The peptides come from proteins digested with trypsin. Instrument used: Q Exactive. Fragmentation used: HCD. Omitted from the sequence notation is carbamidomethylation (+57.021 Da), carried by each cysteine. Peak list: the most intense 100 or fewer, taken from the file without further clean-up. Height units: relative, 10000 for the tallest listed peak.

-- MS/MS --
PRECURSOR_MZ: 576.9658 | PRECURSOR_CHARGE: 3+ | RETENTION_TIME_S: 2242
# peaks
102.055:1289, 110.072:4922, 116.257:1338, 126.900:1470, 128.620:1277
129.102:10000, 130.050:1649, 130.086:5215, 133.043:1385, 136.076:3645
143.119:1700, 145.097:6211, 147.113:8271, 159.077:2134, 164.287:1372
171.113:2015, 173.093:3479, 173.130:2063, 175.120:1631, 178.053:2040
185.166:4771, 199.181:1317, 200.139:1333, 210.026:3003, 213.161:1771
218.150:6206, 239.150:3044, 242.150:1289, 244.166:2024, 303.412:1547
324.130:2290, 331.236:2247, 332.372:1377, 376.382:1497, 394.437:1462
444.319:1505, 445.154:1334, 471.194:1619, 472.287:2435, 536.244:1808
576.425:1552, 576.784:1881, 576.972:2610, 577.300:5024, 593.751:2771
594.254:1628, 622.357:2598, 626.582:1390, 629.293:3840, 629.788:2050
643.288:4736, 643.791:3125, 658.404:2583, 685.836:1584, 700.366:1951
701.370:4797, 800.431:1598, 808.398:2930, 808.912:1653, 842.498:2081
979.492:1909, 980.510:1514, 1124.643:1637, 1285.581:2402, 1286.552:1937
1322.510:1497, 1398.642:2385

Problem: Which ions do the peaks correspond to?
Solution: y1 +K at 147.113 | y2 +A at 218.150 | y3 +I at 331.236 | y4 +I at 444.319 | y6 +DV at 658.404 | y14^2 at 808.398 | b2 +LG at 171.113 | b9^2 at 536.244 | b10^2 +D at 593.751 | b11 +V at 1285.581 | b11^2 at 643.288 | b12 +I at 1398.642 | y1-H2O at 129.102 | y1-NH3 at 130.086 | y2-H2O at 200.139 | a2 at 143.119 | internal-GEH at 324.130 | internal-DDDV at 445.154 | imm(E) at 102.055 | imm(H) at 110.072 | b10^2 13C at 594.254 | b11^2 13C at 643.791

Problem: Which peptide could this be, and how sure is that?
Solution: LGEHFEKDDDVIIAK, near certain

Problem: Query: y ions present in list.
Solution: y1, y2, y3, y4, y6 and y14.

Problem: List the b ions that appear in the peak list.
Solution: b2, b9, b10, b11 and b12.

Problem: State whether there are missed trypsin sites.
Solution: Yes, 1: after K7.